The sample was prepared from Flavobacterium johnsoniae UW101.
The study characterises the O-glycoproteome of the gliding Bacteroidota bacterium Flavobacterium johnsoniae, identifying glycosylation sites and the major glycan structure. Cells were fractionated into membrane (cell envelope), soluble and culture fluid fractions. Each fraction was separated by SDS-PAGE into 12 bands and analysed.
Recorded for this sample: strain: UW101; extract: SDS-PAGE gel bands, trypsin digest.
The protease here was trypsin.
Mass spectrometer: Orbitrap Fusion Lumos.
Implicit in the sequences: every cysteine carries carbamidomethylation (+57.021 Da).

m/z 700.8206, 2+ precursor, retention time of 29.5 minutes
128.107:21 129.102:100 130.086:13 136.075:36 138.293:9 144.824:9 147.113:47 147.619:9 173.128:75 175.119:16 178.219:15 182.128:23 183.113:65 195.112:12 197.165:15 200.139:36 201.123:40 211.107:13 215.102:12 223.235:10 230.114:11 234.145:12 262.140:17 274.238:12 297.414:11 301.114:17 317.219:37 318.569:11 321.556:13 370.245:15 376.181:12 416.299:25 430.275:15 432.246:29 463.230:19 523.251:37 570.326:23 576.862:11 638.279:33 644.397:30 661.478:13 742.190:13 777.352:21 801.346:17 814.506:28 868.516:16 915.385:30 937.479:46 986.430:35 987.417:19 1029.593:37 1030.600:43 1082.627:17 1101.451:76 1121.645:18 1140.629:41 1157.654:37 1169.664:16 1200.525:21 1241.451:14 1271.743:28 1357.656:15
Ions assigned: 147.113: y(1) +K | 262.140: y(2) +D | 376.181: y(3) +N | 523.251: y(4) +F | 638.279: y(5) +N[+0.9840] | 801.346: y(6) +Y | 915.385: y(7) +N | 986.430: y(8) +A | 1101.451: y(9) +D | 1200.525: y(10) +V | 201.123: b(2) +VT | 129.102: y(1)-18 | 130.086: y(1)-17 | 183.113: b(2)-18 | 173.128: a(2) | 301.114: internal-DAN | 136.075: imm Y
Best match: VTVDANYN[+0.9840]FNDK
Estimated confidence: 0.98
PTMs: deamidation on N8
Molecular formula: C61H89N15O23
Monoisotopic mass: 1399.6256 Da
Error: +0.8 ppm
Bond coverage: 10 of 11
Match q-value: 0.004
Protein match: SusC-like TonB-dependent receptor (Fjoh_0736, A5FLZ8)
Organism: Flavobacterium johnsoniae
Order taken from the database: V1-T2